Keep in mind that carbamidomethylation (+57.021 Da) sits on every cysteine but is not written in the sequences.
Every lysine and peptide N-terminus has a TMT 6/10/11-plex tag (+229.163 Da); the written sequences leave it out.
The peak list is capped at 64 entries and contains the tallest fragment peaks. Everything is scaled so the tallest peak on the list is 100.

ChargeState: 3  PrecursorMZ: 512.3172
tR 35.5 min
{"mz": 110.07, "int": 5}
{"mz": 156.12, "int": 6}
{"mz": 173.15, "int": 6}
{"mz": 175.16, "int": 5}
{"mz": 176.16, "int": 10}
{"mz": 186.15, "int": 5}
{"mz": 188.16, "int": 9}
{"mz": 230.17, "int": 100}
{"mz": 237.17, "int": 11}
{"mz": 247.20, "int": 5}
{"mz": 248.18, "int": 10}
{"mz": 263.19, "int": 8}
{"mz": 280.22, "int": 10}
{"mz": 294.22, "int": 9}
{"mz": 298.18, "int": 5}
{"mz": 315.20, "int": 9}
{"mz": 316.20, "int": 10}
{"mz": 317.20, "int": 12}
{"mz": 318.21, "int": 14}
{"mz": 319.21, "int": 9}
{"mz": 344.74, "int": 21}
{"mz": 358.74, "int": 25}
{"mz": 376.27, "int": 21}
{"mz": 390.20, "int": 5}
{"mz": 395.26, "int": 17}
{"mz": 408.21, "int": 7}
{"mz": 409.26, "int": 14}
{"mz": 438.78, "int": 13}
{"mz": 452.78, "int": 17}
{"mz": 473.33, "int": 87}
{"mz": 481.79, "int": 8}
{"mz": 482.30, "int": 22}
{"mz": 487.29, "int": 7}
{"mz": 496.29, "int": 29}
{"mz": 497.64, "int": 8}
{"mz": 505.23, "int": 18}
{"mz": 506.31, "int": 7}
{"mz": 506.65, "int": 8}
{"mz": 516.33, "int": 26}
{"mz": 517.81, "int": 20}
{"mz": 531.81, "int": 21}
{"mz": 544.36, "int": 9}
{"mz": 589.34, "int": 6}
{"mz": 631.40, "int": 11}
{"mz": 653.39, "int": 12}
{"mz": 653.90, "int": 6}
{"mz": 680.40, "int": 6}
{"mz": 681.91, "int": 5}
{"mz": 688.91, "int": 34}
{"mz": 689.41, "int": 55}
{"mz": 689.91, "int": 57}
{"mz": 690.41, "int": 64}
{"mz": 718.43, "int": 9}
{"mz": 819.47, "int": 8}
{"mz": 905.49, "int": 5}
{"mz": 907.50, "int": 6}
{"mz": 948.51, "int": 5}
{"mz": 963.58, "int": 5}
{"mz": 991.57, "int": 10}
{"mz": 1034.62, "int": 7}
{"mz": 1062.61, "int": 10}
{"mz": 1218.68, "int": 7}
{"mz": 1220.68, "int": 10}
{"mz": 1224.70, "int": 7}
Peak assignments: y1 (376.27) | y2 (473.33) | y2^2 (237.17) | y3 (544.36) | y4 (631.40) | y4^2 (316.20) | y5 (718.43) | y6 (819.47) | y7 (948.51) | b1^2 (294.22) | b2^2 (358.74) | b3^2 (409.26) | b4^2 (452.78) | b5 (991.57) | b5^2 (496.29) | b6 (1062.61) | b6^2 (531.81) | b5-18^2 (487.29) | a5 (963.58) | a6 (1034.62) | precursor-18^3 (506.31) | tag ion (230.17) | precursor-18^3 isotope (506.65)
Interpretation: KETSSAPK - very high, 99%
PTMs: only the fixed ones
Molecular formula: C59[13C]12H122N13[15N]3O20
Error: -2.4 ppm
Order not fixed by the main ion series: none

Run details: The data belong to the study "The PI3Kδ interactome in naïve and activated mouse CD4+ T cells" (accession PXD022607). organism=Mus musculus. Experimental condition: material: CD4+ T cell blasts; extract: streptavidin affinity purification; mixed: p110δ-AviTag vs control pull-down, unstimulated vs TCR-stimulated. The peptides come from proteins digested with trypsin. Instrument: Q Exactive Plus; fragmentation: HCD.